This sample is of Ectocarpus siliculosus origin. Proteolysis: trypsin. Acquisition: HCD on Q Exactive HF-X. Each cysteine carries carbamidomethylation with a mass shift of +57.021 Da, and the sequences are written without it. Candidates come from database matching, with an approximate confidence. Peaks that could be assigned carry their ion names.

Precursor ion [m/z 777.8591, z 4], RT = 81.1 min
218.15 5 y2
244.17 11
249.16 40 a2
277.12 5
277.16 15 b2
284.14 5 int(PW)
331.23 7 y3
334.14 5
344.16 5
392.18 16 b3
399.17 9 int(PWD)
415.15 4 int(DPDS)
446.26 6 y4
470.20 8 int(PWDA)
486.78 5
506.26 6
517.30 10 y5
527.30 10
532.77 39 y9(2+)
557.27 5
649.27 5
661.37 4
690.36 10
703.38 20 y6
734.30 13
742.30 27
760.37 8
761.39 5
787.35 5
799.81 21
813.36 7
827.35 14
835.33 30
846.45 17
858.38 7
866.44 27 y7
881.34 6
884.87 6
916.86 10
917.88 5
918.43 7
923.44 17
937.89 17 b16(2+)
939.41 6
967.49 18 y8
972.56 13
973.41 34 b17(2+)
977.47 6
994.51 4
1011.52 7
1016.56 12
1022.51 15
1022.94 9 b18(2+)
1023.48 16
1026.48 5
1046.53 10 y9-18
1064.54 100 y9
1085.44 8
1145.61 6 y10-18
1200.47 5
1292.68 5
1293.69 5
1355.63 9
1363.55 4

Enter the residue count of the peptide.
Its length is 27 residues.

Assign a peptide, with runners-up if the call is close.
IYDPDSDNPAHHNPWDAVPTYWADLAK
Match probability: 0.99

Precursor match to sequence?
m/z (calc) = 777.8585; error = +0.7 ppm.

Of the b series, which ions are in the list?
b2, b3, b16, b17 and b18.

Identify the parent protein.
Spherulation-specific family 4 (Esi_0011_0151, D8LCQ3), residues 272 to 298.

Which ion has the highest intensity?
The peak at m/z 1064.54 is the ion y9, which here means the last 9 residues (PTYWADLAK), charge 1+.